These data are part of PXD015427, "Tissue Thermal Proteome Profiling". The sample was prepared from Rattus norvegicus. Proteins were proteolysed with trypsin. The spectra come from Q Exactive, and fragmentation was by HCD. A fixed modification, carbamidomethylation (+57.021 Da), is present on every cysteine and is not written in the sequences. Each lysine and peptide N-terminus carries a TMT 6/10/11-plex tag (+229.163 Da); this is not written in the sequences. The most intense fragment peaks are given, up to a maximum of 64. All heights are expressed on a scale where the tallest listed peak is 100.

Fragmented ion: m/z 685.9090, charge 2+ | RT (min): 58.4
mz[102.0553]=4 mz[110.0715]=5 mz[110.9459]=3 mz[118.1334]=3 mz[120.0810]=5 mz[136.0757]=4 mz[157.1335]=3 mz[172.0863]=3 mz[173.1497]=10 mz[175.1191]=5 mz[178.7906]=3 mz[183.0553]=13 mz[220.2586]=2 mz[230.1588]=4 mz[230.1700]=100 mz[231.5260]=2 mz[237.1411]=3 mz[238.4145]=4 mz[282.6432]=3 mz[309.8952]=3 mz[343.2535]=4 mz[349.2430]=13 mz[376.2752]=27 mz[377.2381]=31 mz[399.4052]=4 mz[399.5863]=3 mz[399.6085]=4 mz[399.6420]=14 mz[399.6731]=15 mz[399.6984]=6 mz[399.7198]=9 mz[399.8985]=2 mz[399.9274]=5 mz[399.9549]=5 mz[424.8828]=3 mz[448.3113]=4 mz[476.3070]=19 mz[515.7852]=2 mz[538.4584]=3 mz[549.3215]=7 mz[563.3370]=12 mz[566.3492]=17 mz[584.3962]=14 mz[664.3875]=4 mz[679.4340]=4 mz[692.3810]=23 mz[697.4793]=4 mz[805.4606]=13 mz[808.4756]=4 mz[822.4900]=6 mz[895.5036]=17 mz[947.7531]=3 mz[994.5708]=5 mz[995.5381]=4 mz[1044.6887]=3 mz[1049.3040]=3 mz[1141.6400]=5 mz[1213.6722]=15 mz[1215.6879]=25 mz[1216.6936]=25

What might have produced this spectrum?
FVSELW[Trp->Kynurenin]K
Confidence: 0.90

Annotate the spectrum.
376.28 is y1 | 566.35 is y2 | 679.43 is y3 | 808.48 is y4 | 895.50 is y5 | 994.57 is y6 | 377.24 is b1 | 476.31 is b2 | 563.34 is b3 | 692.38 is b4 | 805.46 is b5 | 995.54 is b6 | 549.32 is y2-NH3 | 349.24 is a1 | 448.31 is a2 | 664.39 is a4 | 102.06 is E immonium | 120.08 is F immonium | 230.17 is whole tag

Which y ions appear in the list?
y1, y2, y3, y4, y5 and y6.

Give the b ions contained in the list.
b1, b2, b3, b4, b5 and b6.

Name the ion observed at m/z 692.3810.
The ion b4 gives the peak at m/z 692.3810; it corresponds to the first 4 residues (FVSE), charge 1+.